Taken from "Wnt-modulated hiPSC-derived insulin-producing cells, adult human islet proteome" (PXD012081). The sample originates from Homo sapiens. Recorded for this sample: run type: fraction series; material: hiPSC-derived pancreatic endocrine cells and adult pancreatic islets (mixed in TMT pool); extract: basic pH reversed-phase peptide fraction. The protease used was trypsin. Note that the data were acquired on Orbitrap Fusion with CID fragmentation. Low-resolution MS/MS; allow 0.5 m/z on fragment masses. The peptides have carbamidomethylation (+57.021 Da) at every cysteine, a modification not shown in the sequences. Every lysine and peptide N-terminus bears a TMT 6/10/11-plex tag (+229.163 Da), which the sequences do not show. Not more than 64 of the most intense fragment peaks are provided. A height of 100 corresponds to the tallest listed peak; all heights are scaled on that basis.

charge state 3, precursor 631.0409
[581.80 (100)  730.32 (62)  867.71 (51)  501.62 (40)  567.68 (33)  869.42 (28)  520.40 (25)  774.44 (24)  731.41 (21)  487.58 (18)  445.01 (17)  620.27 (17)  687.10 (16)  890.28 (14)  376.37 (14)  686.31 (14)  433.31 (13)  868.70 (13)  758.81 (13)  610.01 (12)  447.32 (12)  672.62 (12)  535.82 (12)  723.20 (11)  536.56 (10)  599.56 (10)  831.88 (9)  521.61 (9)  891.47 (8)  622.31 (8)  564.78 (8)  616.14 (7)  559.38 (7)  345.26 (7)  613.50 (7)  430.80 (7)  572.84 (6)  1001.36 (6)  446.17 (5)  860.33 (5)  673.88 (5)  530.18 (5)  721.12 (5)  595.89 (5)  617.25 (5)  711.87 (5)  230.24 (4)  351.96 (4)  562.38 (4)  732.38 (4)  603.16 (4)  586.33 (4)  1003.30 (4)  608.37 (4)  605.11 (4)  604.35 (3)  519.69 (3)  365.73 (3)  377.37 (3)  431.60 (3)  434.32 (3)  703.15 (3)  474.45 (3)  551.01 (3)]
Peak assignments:
b1 345.26
y5^2+ 365.73
y1 376.37
y1 isotope 377.37
y2 433.31
y2 isotope 434.32
b3^2+ 445.01
b4^2+ 501.62
y3 520.40
b5^2+ 581.80
b7^2+ 686.31
b8^2+ or y5 730.32
b9^2+ 758.81
y9^2+ 774.44
y6 890.28
y6 isotope 891.47
Putative peptide: DKWLCPLSGK
Estimated probability: 99%
Modifications: only the fixed ones
Chemical formula: C78[13C]12H146N17[15N]3O21S
Precursor mass error: +0.2 ppm
Explained intensity: 45%
Bonds covered: 7 of 9
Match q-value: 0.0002
From protein: Serrate RNA effector molecule homolog (SRRT, Q9BXP5)
Species: Homo sapiens
Measured neutral mass: 1890.101 Da
Order not shown by the fragments: K2-W3, P6-L7